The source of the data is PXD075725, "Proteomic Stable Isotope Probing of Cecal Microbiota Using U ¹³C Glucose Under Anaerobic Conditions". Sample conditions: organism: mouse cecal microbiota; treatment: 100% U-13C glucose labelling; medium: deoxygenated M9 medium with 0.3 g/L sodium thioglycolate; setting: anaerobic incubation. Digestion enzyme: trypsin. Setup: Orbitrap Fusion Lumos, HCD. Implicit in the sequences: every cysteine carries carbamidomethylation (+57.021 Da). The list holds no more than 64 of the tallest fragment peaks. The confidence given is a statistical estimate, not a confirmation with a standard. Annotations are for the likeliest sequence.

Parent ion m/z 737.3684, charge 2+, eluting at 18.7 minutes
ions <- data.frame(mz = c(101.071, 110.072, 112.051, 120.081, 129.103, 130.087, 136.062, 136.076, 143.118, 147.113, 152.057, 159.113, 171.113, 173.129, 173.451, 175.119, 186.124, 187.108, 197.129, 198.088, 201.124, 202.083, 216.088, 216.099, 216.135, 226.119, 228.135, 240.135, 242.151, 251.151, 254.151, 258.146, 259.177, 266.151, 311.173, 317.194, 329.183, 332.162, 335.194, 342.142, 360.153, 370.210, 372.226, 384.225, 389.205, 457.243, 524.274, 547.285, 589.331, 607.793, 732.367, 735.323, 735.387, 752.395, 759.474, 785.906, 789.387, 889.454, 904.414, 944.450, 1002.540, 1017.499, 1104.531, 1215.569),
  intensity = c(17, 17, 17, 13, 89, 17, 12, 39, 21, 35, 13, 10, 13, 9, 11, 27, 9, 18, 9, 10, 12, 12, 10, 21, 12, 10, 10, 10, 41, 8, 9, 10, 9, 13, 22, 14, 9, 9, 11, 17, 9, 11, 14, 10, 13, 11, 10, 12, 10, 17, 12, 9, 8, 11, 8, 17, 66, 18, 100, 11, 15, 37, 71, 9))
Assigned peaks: y1 175.119; y3 317.194; y5 547.285; y7 732.367; y8 789.387; y9 904.414; y10 1017.499; y11 1104.531; b3 242.151; b4 370.210; b5 457.243; y12-NH3 1215.569; y12-H2O^2+ 607.793; a2 101.071; internal IQS-H2O 311.173; internal IQS 329.183
Candidates:
- AGIQSIDGGQTEAAR (confidence 0.99)
Modifications: none
Molecular formula: C59H100N20O24
Monoisotopic mass: 1472.7219 Da
Error: +0.2 ppm
Share of listed intensity explained: 40%
Bonds covered: 9 of 14
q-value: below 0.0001